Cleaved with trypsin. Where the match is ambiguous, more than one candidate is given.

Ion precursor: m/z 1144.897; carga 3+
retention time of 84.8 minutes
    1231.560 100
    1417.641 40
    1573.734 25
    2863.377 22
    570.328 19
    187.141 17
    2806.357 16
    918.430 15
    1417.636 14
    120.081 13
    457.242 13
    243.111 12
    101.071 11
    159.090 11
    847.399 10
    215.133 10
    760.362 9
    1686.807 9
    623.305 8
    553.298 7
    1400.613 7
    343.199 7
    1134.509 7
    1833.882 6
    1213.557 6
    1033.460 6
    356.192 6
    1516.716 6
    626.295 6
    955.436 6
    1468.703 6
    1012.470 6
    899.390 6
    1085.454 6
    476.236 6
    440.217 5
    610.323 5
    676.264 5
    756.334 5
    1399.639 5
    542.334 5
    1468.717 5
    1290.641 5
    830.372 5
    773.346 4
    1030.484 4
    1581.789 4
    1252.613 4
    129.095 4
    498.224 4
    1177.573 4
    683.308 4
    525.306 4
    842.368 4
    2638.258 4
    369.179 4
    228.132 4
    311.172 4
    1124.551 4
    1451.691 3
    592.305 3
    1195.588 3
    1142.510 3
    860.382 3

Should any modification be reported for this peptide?
Modifications to report: none.

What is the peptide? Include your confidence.
1. TLQNLGPAAEEAGFSIFLGVWPTDASHFAEEK (99%)

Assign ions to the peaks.
1231.560 → y11
1573.734 → y14
2863.377 → y27
570.328 → b5
187.141 → a2
2806.357 → y26
918.430 → y8
1417.636 → y12
120.081 → Imm-F
457.242 → b4
243.111 → int QN
101.071 → Imm-Q
159.090 → Imm-W
847.399 → y7
760.362 → y6
1686.807 → y15
623.305 → y5
553.298 → b5-NH3
1400.613 → y12-NH3
343.199 → b3
1134.509 → y10
1833.882 → y16
1213.557 → y11-H2O
1033.460 → y9
356.192 → int LQN
1516.716 → y13
1468.703 → b15-H2O
476.236 → y4
440.217 → b4-NH3
610.323 → b6-NH3
1399.639 → y12-H2O
542.334 → a5
830.372 → y7-NH3
1581.789 → b16-H2O
1252.613 → b13
498.224 → int PAAEE
1177.573 → b12-H2O
2638.258 → y24
369.179 → int PAAE
1124.551 → b11
1195.588 → b12

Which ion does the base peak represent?
The peak at m/z 1231.560 is the ion y11, which here means the last 11 residues (PTDASHFAEEK), charge 1+.

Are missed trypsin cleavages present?
No missed cleavages.

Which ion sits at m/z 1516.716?
m/z 1516.716 is y13: the last 13 residues (VWPTDASHFAEEK), charge 1+.